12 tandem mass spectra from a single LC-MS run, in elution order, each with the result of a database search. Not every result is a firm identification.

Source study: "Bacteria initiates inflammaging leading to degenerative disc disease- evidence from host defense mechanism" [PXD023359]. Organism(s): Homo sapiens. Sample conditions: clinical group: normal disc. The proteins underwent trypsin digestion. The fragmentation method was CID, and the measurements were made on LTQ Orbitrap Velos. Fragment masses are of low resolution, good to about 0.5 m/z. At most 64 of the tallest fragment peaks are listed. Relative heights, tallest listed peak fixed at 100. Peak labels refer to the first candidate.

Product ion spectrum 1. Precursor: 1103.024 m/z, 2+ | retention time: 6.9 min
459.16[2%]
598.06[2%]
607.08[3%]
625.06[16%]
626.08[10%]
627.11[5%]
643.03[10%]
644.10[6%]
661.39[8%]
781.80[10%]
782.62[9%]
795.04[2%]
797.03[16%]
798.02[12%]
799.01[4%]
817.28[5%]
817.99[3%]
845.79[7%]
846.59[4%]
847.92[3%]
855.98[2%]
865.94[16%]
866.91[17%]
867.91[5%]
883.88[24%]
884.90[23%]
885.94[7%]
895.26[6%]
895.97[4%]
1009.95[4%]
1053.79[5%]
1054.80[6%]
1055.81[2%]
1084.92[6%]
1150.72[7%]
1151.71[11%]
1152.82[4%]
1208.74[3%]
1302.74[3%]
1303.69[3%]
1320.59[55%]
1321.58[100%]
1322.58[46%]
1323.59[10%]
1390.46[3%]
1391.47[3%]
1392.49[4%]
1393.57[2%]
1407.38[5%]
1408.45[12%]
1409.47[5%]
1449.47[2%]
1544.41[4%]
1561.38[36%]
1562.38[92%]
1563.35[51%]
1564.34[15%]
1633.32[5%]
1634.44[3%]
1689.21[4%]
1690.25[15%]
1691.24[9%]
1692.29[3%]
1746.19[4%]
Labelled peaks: [(459.16, "y_5"), (1208.74, "y_14"), (1321.58, "y_15"), (661.39, "y_15^2+"), (1562.38, "y_18"), (781.80, "y_18^2+"), (817.28, "y_19^2+"), (845.79, "y_20^2+"), (1009.95, "y_24^2+"), (643.03, "b_8"), (1408.45, "b_17"), (625.06, "b_8-H2O"), (1390.46, "b_17-H2O"), (1151.71, "y_13 or b_14"), (1322.58, "y_15 isotope"), (1409.47, "b_17 isotope"), (1563.35, "y_18 isotope")]
Best candidate: GETGAVGAP(ox)GAP(ox)GPP(ox)GSP(ox)GPAGPTGK
Chance of being right: 60%
Lower-ranked matches: GETGAVGAP(ox)GAP(ox)GP(ox)PGSP(ox)GPAGPTGK (confidence 10%)

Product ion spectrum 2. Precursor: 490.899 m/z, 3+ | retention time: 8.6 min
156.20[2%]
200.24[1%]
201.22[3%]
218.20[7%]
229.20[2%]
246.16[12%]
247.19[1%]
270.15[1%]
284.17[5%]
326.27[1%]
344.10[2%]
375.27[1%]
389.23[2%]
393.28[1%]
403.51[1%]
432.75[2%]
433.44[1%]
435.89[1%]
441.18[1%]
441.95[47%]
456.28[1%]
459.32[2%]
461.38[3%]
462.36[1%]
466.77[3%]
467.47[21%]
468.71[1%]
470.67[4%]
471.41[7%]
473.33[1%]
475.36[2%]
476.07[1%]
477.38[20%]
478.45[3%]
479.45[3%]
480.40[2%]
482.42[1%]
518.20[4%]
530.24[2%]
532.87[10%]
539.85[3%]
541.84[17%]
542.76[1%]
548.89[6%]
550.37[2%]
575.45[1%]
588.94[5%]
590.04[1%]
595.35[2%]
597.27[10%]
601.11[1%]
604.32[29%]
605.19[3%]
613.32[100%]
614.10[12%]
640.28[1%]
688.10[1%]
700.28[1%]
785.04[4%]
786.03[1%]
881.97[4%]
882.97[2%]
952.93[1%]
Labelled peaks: [(785.04, "y_7"), (441.95, "y_8^2+"), (477.38, "y_9^2+"), (541.84, "y_10^2+"), (613.32, "y_11^2+"), (467.47, "y_12^3+"), (588.94, "b_5"), (604.32, "y_11-H2O^2+"), (532.87, "y_10-H2O^2+ or y_10-NH3^2+"), (590.04, "b_5 isotope"), (786.03, "y_7 isotope")]
Best candidate: AC(pam)E(me)EAPPSAAHFR
Chance of being right: 60%
Lower-ranked matches: AC(pam)EE(me)APPSAAHFR (confidence 30%)

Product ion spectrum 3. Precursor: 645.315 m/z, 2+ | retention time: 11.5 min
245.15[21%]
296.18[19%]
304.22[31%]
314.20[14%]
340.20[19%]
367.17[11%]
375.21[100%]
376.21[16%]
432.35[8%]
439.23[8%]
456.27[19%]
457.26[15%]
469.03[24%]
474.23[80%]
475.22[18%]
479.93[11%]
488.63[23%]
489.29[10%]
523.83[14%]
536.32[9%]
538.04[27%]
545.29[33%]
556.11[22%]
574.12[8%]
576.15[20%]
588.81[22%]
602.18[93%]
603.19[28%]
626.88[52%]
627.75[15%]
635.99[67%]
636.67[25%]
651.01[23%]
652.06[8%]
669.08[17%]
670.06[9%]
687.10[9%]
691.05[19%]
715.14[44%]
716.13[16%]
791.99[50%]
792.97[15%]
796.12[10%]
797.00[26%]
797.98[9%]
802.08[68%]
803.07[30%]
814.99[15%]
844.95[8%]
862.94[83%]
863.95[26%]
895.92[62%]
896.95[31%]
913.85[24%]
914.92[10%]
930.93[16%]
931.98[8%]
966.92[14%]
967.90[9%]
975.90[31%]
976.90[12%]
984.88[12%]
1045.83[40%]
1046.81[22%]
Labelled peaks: [(304.22, "y_2"), (375.21, "y_3"), (474.23, "y_4"), (602.18, "y_5"), (715.14, "y_6"), (802.08, "y_7"), (523.83, "y_9^2+"), (574.12, "b_5"), (687.10, "b_6"), (456.27, "y_4-H2O"), (340.20, "b_3-H2O"), (469.03, "b_4-H2O"), (556.11, "b_5-H2O"), (635.99, "precursor-H2O^2+"), (376.21, "y_3 isotope"), (475.22, "y_4 isotope"), (603.19, "y_5 isotope"), (716.13, "y_6 isotope"), (803.07, "y_7 isotope")]
Best candidate: ELDESLQVAER at M+1
Chance of being right: 80%
Lower-ranked matches: ELDESLQ(deam)VAER (confidence 10%)

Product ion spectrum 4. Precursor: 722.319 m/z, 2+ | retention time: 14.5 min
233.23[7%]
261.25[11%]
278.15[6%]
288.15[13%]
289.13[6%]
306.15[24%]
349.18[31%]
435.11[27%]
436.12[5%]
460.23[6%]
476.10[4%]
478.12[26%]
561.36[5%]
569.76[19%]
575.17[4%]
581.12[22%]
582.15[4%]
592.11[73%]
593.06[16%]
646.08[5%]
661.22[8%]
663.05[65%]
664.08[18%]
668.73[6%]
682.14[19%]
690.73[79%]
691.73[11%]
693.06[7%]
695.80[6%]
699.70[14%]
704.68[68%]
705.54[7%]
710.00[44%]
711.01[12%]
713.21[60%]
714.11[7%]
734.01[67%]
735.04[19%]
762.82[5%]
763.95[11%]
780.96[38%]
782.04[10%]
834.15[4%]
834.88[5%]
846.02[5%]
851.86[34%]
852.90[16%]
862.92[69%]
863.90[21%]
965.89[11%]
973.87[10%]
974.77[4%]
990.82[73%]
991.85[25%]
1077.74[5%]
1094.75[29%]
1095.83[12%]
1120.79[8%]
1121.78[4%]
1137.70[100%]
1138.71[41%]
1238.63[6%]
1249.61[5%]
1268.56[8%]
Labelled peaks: [(349.18, "y_2"), (478.12, "y_3"), (592.11, "y_4"), (663.05, "y_5"), (734.01, "y_6"), (862.92, "y_7"), (569.76, "y_9^2+"), (306.15, "b_2"), (581.12, "b_4"), (710.00, "b_5"), (575.17, "y_4-NH3"), (646.08, "y_5-NH3"), (288.15, "b_2-H2O"), (435.11, "b_3-H2O"), (693.06, "b_5-NH3"), (834.15, "b_7-H2O"), (278.15, "a_2"), (682.14, "a_5"), (713.21, "precursor-H2O^2+"), (436.12, "b_3-H2O isotope"), (582.15, "b_4 isotope"), (593.06, "y_4 isotope"), (664.08, "y_5 isotope"), (711.01, "b_5 isotope"), (735.04, "y_6 isotope"), (863.90, "y_7 isotope")]
Best candidate: (cam)-FTFQEAANEC(pam)R
Chance of being right: 70%

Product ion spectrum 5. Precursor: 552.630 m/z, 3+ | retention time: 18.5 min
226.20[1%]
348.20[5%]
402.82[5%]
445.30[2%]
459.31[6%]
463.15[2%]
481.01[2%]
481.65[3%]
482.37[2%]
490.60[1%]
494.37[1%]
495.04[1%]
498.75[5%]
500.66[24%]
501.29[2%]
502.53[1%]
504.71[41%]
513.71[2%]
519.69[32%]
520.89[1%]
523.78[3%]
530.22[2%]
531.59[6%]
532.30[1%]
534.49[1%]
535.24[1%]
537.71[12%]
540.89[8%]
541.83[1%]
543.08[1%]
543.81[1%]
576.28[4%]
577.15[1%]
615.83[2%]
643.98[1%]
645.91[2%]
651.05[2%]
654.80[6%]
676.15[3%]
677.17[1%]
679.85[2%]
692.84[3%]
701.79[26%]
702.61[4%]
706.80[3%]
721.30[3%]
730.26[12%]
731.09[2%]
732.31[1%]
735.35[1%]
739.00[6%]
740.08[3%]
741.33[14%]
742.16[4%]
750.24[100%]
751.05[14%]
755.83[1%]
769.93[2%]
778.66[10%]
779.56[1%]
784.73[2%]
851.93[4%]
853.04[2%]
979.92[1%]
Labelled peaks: [(348.20, "y_3"), (463.15, "y_4"), (576.28, "y_5"), (701.79, "y_12^2+"), (750.24, "y_13^2+"), (500.66, "y_13^3+"), (402.82, "b_7^2+"), (459.31, "b_8^2+"), (540.89, "b_9^2+"), (654.80, "b_11^2+"), (445.30, "y_4-H2O"), (721.30, "y_6-H2O"), (741.33, "y_13-H2O^2+"), (577.15, "y_5 isotope")]
Best candidate: (cam)-VPTAIHQLYLDSNK
Chance of being right: 60%
Lower-ranked matches: VPTAIH(cam)QLYLDSNK (confidence 10%)

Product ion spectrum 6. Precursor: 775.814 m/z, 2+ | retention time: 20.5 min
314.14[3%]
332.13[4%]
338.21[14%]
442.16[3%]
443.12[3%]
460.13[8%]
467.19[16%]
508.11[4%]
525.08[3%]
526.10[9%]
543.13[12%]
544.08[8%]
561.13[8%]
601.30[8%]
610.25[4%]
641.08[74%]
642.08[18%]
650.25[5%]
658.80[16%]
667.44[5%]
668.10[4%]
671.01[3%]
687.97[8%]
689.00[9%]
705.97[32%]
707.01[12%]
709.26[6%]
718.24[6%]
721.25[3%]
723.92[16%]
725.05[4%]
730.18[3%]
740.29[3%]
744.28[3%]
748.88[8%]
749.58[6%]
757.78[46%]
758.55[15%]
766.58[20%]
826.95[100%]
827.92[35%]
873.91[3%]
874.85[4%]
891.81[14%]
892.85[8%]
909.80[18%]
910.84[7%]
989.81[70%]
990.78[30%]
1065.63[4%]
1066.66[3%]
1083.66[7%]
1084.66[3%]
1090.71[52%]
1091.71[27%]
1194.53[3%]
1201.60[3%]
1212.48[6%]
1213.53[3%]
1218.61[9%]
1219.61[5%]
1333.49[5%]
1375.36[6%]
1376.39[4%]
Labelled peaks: [(338.21, "y_2"), (467.19, "y_3"), (641.08, "y_4"), (826.95, "y_5"), (610.25, "y_8^2+"), (718.24, "y_10^2+"), (332.13, "b_3"), (460.13, "b_4"), (561.13, "b_5"), (1201.60, "y_8-H2O"), (658.80, "y_9-H2O^2+"), (314.14, "b_3-H2O"), (442.16, "b_4-H2O"), (543.13, "b_5-H2O"), (766.58, "precursor-H2O^2+"), (642.08, "y_4 isotope"), (827.92, "y_5 isotope")]
Best candidate: N(deam)TDQTYWC(pam)EYR
Chance of being right: 98%

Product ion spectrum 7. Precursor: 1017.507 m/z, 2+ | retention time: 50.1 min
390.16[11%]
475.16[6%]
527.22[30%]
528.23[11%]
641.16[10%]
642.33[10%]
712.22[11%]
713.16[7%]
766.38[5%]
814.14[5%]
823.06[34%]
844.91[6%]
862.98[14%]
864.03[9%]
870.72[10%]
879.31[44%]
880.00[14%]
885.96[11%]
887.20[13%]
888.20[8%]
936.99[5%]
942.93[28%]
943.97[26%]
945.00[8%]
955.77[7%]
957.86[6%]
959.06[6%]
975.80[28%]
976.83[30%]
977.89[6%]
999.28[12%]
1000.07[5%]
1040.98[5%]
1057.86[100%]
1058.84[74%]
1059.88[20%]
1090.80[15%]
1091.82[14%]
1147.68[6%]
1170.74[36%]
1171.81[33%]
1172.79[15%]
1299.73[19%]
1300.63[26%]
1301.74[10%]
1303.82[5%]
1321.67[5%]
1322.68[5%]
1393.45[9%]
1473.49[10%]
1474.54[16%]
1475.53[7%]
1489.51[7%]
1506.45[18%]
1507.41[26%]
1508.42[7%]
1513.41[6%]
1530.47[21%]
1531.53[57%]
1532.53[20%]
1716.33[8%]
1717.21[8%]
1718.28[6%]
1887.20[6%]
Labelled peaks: [(527.22, "y_5"), (642.33, "y_6"), (887.20, "y_8"), (1300.63, "y_12"), (1474.54, "y_13"), (1531.53, "y_14"), (766.38, "y_14^2+"), (823.06, "y_15^2+"), (879.31, "y_16^2+"), (390.16, "b_3"), (1147.68, "b_10"), (1321.67, "b_11"), (1507.41, "b_13"), (1489.51, "b_13-H2O"), (475.16, "a_4"), (528.23, "y_5 isotope"), (888.20, "y_8 isotope"), (1301.74, "y_12 isotope"), (1322.68, "b_11 isotope"), (1475.53, "y_13 isotope"), (1508.42, "b_13 isotope"), (1532.53, "y_14 isotope")]
Best candidate: FELLGC(pam)ELNGC(pam)AN(deam)PLGLK
Chance of being right: 55%
Lower-ranked matches: FELLGC(pam)ELN(deam)GC(pam)ANPLGLK (confidence 35%)

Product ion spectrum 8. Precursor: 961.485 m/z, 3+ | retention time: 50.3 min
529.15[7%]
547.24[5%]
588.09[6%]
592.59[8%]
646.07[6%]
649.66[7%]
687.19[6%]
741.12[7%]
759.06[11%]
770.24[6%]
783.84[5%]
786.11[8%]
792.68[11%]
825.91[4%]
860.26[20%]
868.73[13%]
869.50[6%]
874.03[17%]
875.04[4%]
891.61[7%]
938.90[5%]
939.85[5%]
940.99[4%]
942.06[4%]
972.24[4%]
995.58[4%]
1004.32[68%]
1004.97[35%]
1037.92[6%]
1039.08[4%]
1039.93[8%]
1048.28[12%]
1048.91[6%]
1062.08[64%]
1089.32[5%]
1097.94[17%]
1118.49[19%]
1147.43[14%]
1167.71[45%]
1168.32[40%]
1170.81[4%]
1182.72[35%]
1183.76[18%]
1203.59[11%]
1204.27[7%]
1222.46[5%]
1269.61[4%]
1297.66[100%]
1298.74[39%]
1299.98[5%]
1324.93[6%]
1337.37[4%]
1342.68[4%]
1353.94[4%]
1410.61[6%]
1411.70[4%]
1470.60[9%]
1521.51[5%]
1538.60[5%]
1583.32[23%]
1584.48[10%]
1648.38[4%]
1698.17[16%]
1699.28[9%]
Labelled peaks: [(588.09, "y_5"), (687.19, "y_6"), (786.11, "y_7"), (972.24, "y_8"), (592.59, "y_10^2+"), (649.66, "y_11^2+"), (770.24, "y_13^2+"), (891.61, "y_16^2+"), (1004.97, "y_18^2+"), (1062.08, "y_19^2+"), (1168.32, "y_21^2+"), (646.07, "b_6"), (759.06, "b_7"), (874.03, "b_8"), (792.68, "b_15^2+"), (1048.91, "b_19^2+"), (1204.27, "b_22^2+"), (1521.51, "y_13-H2O"), (529.15, "b_5-H2O"), (741.12, "b_7-H2O"), (1039.93, "b_19-H2O^2+"), (1089.32, "b_20-H2O^2+"), (875.04, "b_8 isotope")]
Best candidate: AFQTVVLDPEGDAQIDPNWVVLN(deam)QGR
Chance of being right: 60%
Lower-ranked matches: AFQTVVLDPEGDAQIDPNWVVLNQ(deam)GR (confidence 30%)

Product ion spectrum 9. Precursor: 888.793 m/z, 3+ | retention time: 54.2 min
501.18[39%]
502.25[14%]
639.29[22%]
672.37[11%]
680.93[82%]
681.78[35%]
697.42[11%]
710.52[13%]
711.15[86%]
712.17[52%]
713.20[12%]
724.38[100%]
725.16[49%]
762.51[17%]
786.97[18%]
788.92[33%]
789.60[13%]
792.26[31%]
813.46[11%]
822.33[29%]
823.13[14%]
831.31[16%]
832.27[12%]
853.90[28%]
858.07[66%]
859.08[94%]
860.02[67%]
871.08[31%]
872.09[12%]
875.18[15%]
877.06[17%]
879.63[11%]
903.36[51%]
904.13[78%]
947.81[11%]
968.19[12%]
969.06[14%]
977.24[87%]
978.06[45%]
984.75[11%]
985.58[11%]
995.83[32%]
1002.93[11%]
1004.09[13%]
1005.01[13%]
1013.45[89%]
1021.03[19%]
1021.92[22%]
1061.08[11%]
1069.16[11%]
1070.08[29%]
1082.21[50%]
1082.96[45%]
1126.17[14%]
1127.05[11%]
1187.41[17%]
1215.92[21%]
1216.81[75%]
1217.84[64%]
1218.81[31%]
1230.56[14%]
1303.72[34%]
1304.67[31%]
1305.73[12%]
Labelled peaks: [(501.18, "y_5"), (711.15, "y_7"), (680.93, "y_12^2+"), (724.38, "y_13^2+"), (875.18, "y_16^2+"), (903.36, "y_17^2+"), (984.75, "y_18^2+"), (1013.45, "y_19^2+"), (1070.08, "y_20^2+"), (639.29, "b_6"), (904.13, "b_17^2+"), (977.24, "b_18^2+"), (1082.21, "b_20^2+"), (813.46, "b_16-H2O^2+"), (822.33, "b_16^2+ or y_15-H2O^2+"), (831.31, "y_15^2+ or a_8"), (502.25, "y_5 isotope"), (712.17, "y_7 isotope")]
Best candidate: LEGLLLGYGSN(deam)VSPNQYFPLPAEGK
Chance of being right: 80%
Lower-ranked matches: LEGLLLGYGSNVSPN(deam)QYFPLPAEGK (confidence 10%); LEGLLLGYGSNVSPNQ(deam)YFPLPAEGK (confidence 5%)

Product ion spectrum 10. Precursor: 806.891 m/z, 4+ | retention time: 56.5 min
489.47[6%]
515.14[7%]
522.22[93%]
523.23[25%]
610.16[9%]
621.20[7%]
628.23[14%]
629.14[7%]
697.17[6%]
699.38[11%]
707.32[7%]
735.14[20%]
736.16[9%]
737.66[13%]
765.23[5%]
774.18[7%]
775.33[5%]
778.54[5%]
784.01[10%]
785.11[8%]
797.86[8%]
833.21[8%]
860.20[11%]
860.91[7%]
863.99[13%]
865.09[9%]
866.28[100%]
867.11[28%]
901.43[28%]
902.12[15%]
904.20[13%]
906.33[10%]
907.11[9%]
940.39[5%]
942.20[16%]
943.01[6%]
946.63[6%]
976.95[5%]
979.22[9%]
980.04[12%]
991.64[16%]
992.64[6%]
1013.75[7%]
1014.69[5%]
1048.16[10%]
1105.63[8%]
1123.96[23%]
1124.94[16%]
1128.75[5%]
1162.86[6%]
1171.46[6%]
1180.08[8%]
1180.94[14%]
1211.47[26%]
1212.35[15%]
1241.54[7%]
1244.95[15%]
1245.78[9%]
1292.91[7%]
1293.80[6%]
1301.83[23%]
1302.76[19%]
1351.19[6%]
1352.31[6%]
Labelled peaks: [(522.22, "y_4"), (621.20, "y_5"), (735.14, "y_6"), (707.32, "y_12^2+"), (833.21, "y_14^2+"), (942.20, "y_16^2+"), (991.64, "y_17^2+"), (699.38, "y_18^3+"), (737.66, "y_19^3+"), (1162.86, "y_20^2+"), (1211.47, "y_21^2+"), (866.28, "y_22^3+"), (515.14, "b_5"), (628.23, "b_6"), (1241.54, "b_11"), (979.22, "b_17^2+"), (1123.96, "b_20^2+"), (1180.94, "b_21^2+"), (1244.95, "b_22^2+"), (1301.83, "b_23^2+"), (610.16, "b_6-H2O"), (523.23, "y_4 isotope"), (629.14, "b_6 isotope"), (736.16, "y_6 isotope")]
Best candidate: IN(deam)GTQIC(pam)PNDLVAFHDFSSDLENVPHLR at M+1
Chance of being right: 85%

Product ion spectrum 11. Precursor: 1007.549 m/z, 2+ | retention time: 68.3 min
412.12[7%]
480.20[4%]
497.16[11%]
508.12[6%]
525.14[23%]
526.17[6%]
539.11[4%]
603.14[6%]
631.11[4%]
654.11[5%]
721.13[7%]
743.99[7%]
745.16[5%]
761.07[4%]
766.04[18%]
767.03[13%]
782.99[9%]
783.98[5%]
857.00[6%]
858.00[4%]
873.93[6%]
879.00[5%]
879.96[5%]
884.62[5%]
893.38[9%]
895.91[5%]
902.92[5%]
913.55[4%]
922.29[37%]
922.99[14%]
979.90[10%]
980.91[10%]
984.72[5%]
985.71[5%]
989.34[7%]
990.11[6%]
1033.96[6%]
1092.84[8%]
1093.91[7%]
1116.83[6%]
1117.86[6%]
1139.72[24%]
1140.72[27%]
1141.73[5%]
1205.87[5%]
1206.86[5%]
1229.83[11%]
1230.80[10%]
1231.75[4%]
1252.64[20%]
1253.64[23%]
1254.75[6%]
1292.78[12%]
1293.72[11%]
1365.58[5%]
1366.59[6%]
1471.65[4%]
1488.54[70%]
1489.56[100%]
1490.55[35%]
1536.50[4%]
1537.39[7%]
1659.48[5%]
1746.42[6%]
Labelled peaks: none
Best candidate: none found

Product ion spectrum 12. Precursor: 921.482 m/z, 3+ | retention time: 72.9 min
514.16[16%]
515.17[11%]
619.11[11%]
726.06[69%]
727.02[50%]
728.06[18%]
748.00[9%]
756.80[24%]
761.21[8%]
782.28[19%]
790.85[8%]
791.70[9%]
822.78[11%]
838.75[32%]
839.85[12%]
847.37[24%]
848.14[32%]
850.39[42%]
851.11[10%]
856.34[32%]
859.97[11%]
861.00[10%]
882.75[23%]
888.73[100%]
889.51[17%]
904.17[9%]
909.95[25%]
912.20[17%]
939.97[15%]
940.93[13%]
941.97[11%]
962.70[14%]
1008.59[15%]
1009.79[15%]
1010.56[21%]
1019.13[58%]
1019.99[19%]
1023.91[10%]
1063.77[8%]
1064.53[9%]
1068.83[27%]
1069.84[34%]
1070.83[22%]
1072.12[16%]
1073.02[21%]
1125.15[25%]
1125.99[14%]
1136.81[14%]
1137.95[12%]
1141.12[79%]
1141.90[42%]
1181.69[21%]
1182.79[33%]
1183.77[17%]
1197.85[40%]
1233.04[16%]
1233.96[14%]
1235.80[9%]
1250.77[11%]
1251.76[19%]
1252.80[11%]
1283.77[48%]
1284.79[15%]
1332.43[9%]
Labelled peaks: [(1069.84, "y_9"), (1182.79, "y_10"), (756.80, "y_13^2+"), (1008.59, "y_17^2+"), (1073.02, "y_18^2+"), (1141.12, "y_19^2+"), (1197.85, "y_20^2+"), (1283.77, "y_22^2+"), (856.34, "y_22^3+"), (1332.43, "y_23^2+"), (888.73, "y_23^3+"), (1136.81, "b_10"), (1251.76, "b_11"), (912.20, "b_16^2+"), (962.70, "b_17^2+"), (1019.13, "b_18^2+"), (1125.15, "b_20^2+"), (838.75, "b_15-H2O^2+"), (1070.83, "y_9 isotope"), (1137.95, "b_10 isotope"), (1183.77, "y_10 isotope"), (1252.80, "b_11 isotope")]
Best candidate: VPTAIHQLYLDSNKIETIPN(deam)GYFK
Chance of being right: 99%